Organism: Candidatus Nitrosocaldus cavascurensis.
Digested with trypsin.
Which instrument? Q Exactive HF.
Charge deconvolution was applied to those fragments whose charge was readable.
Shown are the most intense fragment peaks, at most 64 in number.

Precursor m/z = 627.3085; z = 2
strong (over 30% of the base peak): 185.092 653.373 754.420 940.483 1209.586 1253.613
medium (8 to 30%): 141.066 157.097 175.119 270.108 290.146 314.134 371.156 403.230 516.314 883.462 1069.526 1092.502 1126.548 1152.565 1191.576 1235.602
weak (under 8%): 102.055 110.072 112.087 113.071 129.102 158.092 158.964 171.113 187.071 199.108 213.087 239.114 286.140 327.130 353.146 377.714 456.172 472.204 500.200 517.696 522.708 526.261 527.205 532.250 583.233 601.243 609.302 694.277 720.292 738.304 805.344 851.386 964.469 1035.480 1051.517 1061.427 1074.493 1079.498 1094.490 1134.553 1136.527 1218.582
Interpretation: [+26.0157]-TGEGETHLIDR
Conf.: 0.80
Close rivals: n/a
Ion assignments: 102.055 imm(E) | 110.072 imm(H) | 112.087 imm(R-NH3) | 157.097 a2 | 158.092 y1-NH3 | 175.119 y1 | 185.092 b2 | 187.071 int GE | 239.114 int TH | 286.140 a3 | 290.146 y2 | 314.134 b3 | 353.146 b4-H2O | 371.156 b4 | 377.714 y6 2+ | 403.230 y3 | 472.204 a5 | 500.200 b5 | 516.314 y4 | 526.261 y9-H2O 2+ | 583.233 b6-H2O | 601.243 b6 | 653.373 y5 | 720.292 b7-H2O | 738.304 b7 | 754.420 y6 | 851.386 b8 | 883.462 y7 | 940.483 y8 | 964.469 b9 | 1051.517 y9-H2O | 1069.526 y9 | 1079.498 b10 | 1126.548 y10 | 1253.613 parent